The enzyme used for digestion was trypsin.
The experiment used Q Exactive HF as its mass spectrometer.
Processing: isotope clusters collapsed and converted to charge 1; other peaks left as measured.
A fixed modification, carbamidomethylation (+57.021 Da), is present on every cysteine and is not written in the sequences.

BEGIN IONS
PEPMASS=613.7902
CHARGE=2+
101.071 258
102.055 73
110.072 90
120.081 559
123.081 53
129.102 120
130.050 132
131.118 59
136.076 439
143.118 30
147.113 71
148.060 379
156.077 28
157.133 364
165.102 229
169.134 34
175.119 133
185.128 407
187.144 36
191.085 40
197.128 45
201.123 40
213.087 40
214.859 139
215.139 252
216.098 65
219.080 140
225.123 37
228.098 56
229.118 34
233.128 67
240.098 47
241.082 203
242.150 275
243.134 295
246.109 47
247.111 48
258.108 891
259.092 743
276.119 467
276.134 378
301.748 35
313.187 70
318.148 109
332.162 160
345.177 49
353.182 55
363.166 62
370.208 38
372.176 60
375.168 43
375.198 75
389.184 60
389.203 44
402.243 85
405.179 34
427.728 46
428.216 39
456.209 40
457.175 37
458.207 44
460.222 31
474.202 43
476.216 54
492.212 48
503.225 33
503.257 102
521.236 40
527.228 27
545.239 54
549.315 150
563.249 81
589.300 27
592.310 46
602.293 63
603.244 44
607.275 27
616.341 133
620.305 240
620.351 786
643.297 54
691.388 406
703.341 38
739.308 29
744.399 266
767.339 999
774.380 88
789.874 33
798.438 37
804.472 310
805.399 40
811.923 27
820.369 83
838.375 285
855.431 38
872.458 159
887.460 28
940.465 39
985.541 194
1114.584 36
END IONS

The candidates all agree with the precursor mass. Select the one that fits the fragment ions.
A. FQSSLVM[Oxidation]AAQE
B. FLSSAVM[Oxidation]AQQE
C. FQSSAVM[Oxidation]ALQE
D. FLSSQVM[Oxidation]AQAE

Answer: C
Matched b and y ions by option: 4 for A, 2 for B, 10 for C and 1 for D.

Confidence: high
Fragment ions: 101.071 is immonium Q; 102.055 is immonium E; 120.081 is immonium F; 130.050 is y1-H2O; 148.060 is y1; 228.098 is int(SSA-H2O); 246.109 is int(SSA); 258.108 is y2-H2O; 259.092 is y2-NH3; 276.119 is y2; 276.134 is b2; 313.187 is int(ALQ); 318.148 is int(AVM[Oxidation]); 332.162 is int(M[Oxidation]AL); 345.177 is int(SSAV); 363.166 is b3; 372.176 is y3-NH3; 389.184 is int(AVM[Oxidation]A); 389.203 is y3; 405.179 is int(SAVM[Oxidation]); 460.222 is int(M[Oxidation]ALQ); 503.225 is b5-H2O; 521.236 is b5; 592.310 is a6; 602.293 is b6-H2O; 607.275 is y5; 620.305 is b6; 703.341 is b7-CH4SO; 767.339 is b7; 774.380 is b8-CH4SO; 820.369 is b8-H2O; 838.375 is b8; 887.460 is b9-CH4SO